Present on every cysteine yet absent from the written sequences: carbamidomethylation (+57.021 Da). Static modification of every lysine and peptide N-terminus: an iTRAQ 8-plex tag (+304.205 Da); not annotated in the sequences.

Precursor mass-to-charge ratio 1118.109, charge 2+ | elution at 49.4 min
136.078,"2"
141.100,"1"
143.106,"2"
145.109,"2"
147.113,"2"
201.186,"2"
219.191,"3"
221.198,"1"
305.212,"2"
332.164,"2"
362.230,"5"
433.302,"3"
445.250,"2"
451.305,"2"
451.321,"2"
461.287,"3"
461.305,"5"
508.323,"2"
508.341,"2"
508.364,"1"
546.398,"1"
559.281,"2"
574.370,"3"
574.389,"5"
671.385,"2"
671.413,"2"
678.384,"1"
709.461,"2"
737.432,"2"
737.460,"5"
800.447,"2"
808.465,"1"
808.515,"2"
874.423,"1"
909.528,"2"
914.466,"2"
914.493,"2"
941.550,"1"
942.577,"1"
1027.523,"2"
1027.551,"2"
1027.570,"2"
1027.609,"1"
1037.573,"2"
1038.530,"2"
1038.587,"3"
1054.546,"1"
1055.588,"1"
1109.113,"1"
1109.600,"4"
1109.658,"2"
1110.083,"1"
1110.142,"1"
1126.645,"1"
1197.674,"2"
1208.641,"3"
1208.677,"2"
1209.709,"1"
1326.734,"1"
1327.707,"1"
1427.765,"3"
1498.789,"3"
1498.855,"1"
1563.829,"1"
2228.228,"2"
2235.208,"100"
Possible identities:
#1 GVLYATEAVLNEYGK [secure, 99%]
Elemental formula: C88[13C]14H163N23[15N]2O30 | Monoisotopic mass: 2234.2408 Da | Intensity explained: 27% | Bond coverage: 14 of 14 | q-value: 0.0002 | Residues whose order the peaks leave open: none
Ions assigned: y1+ = 451.321; y2+ = 508.341; y3+ = 671.413; y4+ = 800.447; y5+ = 914.493; y6+ = 1027.570; y7+ = 1126.645; y8+ = 1197.674; y9+ = 1326.734; y10+ = 1427.765; y11+ = 1498.789; b1+ = 362.230; b2+ = 461.305; b3+ = 574.389; b4+ = 737.460; b6+ = 909.528; b7+ = 1038.587; b8+ = 1109.600; b9+ = 1208.677; a2+ = 433.302; a3+ = 546.398; a4+ = 709.461; p-H2O++ = 1109.113; imm Y = 136.078; intact tag = 305.212

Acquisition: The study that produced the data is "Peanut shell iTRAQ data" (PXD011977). Biological source: Arachis hypogaea. Conditions of this sample: run type: fraction series; material: shell; extract: high-pH reversed-phase peptide fraction; itraq channels: mixed treatment conditions. The sample was digested using trypsin. Spectra were acquired on TripleTOF 5600.